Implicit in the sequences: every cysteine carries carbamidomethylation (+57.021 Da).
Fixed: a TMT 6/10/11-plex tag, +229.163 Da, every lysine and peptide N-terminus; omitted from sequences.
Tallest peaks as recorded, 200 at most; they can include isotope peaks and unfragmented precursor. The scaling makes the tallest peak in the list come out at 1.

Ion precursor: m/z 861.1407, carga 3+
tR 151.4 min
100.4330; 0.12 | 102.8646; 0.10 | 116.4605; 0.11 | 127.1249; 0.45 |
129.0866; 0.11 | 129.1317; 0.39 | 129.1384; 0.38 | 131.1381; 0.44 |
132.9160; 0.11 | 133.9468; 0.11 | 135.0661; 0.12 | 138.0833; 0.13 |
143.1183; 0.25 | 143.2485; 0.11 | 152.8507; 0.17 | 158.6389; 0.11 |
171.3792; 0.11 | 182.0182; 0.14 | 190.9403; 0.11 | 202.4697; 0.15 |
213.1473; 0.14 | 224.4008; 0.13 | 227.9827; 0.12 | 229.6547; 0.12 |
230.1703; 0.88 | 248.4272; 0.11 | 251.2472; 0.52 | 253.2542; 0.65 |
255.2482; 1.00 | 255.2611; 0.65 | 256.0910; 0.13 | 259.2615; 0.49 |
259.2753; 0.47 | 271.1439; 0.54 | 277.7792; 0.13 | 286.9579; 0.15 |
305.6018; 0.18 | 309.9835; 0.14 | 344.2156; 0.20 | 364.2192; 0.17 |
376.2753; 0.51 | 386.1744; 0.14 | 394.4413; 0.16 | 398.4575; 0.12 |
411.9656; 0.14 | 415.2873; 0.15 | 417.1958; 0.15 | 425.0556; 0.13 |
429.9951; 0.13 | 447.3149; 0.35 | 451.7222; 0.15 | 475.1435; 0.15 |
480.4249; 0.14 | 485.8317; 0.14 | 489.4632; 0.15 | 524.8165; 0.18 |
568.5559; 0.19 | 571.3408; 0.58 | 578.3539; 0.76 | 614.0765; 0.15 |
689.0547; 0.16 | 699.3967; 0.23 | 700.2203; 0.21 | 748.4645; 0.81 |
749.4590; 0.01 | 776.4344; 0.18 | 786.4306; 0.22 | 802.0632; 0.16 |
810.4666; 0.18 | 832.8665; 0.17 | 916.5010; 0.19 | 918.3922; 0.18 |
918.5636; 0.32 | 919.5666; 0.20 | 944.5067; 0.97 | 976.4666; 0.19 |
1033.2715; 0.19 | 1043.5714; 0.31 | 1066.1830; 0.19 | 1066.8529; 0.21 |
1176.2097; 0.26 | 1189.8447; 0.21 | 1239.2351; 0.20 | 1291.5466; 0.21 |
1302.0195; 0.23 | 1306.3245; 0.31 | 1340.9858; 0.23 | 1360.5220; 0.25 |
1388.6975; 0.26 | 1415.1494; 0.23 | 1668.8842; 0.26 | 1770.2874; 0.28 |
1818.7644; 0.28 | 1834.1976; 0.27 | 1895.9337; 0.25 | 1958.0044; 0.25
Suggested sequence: NVQQSGTVASEGLYGLGIMAK
Conf.: 99%
Formula: C107[13C]8H191N27[15N]2O35S; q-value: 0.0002; Species: Mytilus galloprovincialis; Precursor neutral mass: 2580.400 Da; Order not fixed by the main ion series: V2-Q3, G6-T7, A9-Y14, G15-L16, G17-I18
Matched peaks:
127.1249  reporter
129.1317  reporter
129.1384  reporter
131.1381  reporter
230.1703  intact tag
344.2156  b1
376.2753  y1
415.2873  a2
447.3149  y2
571.3408  b3
578.3539  y3
699.3967  b4
748.4645  y5
786.4306  b5
810.4666  y14-H2O²⁺
916.5010  a7
918.5636  y7
919.5666  y7 iso1
944.5067  b7
1043.5714  b8

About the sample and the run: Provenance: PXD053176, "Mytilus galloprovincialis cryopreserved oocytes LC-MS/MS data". The sample was sourced from Mytilus galloprovincialis. Experimental condition: material: oocytes; multiplexed conditions: seawater control, DMSO 1.5 M, ethylene glycol 1.5 M, each cryoprotectant with flash freezing or monitored slow freezing; fraction: 6. The digesting enzyme was trypsin. The spectra were recorded on LTQ Orbitrap Elite.